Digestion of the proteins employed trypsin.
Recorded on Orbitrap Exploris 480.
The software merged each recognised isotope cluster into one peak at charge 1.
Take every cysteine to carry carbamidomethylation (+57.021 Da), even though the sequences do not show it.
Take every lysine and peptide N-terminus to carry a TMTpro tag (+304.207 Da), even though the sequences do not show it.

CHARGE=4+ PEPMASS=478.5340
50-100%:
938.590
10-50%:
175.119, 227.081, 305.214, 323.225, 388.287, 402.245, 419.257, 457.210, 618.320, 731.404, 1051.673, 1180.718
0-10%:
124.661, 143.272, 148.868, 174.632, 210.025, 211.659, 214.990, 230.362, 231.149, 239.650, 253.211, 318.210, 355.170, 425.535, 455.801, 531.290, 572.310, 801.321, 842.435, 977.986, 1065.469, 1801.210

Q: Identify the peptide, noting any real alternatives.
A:
  NSKIEISELNR: 99%

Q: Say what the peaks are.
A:
175.12	y1
305.21	tag ion
402.25	y3
419.26	b1
531.29	y4
618.32	y5
731.40	y6
842.44	y7-H2O
938.59	b3
1051.67	b4
1180.72	b5

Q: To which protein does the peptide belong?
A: Keratin, type II cytoskeletal 1 (KRT1, P04264, Homo sapiens), residues 393 to 403.